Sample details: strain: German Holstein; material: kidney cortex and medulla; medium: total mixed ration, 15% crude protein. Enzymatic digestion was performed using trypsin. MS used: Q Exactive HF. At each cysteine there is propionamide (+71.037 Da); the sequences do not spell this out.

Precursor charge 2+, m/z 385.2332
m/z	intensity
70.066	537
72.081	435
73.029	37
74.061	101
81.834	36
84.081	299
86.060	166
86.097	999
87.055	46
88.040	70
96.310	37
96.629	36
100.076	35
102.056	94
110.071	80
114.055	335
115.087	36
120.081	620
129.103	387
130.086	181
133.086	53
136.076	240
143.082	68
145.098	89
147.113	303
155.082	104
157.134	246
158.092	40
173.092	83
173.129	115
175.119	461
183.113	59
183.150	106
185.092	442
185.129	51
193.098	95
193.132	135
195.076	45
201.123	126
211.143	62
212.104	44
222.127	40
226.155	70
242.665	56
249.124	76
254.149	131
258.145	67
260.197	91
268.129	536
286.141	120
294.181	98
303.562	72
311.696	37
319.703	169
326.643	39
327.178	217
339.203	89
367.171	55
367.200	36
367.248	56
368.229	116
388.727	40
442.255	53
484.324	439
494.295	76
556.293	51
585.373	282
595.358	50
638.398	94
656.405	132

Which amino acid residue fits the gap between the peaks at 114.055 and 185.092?
A residue mass of 71.037, that of alanine (A), matches the observed gap of 71.037.

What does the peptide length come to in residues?
It contains 7 residues.

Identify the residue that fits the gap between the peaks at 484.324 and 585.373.
Peak-to-peak difference 101.049; matches threonine (T), residue mass 101.048.

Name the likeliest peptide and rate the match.
[Acetyl]-AATVPLR
Match probability: 0.90

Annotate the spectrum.
70.066 (imm. P), 72.081 (imm. V), 74.061 (imm. T), 86.060 (a1), 86.097 (imm. L/I), 114.055 (b1), 145.098 (int AT-CO), 155.082 (int AT-H2O), 158.092 (y1-NH3), 173.092 (int AT), 173.129 (int TV-CO), 175.119 (y1), 183.113 (int TV-H2O), 183.150 (int PL-CO), 185.092 (b2), 201.123 (int TV), 211.143 (int PL), 242.665 (y4++), 258.145 (a3), 268.129 (b3-H2O), 286.141 (b3), 319.703 (y6-H2O++), 367.200 (b4-H2O), 367.248 (y3-H2O), 368.229 (y3-NH3), 484.324 (y4), 585.373 (y5), 638.398 (y6-H2O), 656.405 (y6)

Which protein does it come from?
Tetratricopeptide repeat protein 38 (TTC38, A0A3Q1MH81), residues 2 to 8; number of other genes with the same peptide: 1.

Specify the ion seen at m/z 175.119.
m/z 175.119 is assigned as y1, that is, the last residue (R), charge 1+.

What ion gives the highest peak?
Ion: imm. L/I. m/z: 86.097. Corresponds to the immonium ion of leucine or isoleucine.